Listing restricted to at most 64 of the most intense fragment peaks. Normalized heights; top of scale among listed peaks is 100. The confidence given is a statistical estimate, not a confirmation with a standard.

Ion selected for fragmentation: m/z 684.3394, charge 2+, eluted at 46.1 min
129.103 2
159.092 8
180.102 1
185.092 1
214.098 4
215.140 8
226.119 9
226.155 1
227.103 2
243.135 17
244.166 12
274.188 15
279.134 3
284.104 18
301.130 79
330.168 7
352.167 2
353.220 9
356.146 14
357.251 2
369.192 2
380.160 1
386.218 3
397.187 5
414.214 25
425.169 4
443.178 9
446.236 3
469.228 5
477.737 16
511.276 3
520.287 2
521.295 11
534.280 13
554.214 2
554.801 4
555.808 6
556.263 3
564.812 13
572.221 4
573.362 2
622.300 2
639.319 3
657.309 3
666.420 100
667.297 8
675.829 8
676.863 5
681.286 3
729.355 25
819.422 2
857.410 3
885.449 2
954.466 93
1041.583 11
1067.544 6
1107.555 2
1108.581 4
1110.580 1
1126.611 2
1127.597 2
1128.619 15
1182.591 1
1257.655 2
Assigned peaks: y_2 +VR 274.188, y_4 +GD 446.236, y_7 +PGE 729.355, y_8 +Q 857.410, y_9 +P 954.466, y_9^2 477.737, y_10 +I 1067.544, y_10^2 534.280, b_2 +WN 301.130, b_3 +I 414.214, y_9-17^2 469.228, b_2-17 284.104, b_3-17 397.187, b_5-17 622.300, a_3 386.218, prec-17^2 675.829, internal-PQ 226.119, immonium W 159.092
Peptide candidates:
1. WNIPQPGEGDVR (0.99)
Mods: none; Elemental formula: C60H90N18O19; Calculated mass: 1366.6630 Da; Precursor mass error: +0.9 ppm; Intensity explained: 51%; Backbone bonds with an ion: 6 of 11; Protein match: 5-formyltetrahydrofolate cyclo-ligase (MTHFS, P49914); Position in protein: 109-120; Species: Homo sapiens; Neutral mass: 1366.664 Da

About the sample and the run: Species of origin: Homo sapiens. Fragmentation technique: HCD.